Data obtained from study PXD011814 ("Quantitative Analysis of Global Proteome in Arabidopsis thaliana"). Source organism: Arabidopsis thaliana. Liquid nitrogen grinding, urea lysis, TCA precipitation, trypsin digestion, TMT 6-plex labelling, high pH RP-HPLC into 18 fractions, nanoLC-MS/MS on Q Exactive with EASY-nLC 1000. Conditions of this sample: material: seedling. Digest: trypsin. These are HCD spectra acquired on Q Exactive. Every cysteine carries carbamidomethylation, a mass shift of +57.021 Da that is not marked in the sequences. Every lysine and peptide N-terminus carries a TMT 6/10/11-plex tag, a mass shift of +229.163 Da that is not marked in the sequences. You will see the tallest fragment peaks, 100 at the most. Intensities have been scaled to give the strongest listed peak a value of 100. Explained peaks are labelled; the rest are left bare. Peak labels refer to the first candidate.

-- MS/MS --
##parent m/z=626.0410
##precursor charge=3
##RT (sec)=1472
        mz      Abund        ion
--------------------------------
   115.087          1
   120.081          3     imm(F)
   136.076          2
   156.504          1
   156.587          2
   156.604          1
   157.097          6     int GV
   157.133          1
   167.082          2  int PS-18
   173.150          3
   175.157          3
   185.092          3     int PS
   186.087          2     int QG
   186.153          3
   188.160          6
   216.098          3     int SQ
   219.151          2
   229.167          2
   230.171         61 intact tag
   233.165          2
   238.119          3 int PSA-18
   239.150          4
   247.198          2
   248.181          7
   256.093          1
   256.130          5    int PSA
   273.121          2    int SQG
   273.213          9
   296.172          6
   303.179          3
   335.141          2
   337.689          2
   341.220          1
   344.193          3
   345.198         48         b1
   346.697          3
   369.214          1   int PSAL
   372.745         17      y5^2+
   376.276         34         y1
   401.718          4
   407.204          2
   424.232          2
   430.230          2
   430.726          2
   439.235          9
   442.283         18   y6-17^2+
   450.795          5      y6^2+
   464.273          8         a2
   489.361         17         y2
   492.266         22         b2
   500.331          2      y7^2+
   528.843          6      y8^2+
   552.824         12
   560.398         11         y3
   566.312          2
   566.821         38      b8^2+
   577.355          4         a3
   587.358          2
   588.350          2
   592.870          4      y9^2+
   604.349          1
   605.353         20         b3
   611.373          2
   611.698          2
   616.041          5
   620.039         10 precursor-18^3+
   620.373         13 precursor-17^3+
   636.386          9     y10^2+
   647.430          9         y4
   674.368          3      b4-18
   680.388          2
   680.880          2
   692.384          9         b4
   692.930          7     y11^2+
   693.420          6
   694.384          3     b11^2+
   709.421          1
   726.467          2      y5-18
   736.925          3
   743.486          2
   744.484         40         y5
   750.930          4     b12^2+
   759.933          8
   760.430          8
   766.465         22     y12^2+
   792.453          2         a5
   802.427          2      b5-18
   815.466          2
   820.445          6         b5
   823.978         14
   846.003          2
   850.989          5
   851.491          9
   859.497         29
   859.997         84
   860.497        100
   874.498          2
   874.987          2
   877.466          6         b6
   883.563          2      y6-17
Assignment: DFLSQGVRPSALK
Reliability: 99%
Calculated mass: 1875.0984 Da
Intensity explained: 55%
Cleavages seen: 12 of 12
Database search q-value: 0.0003
Neutral mass: 1875.101 Da
Residues the ladder does not order: none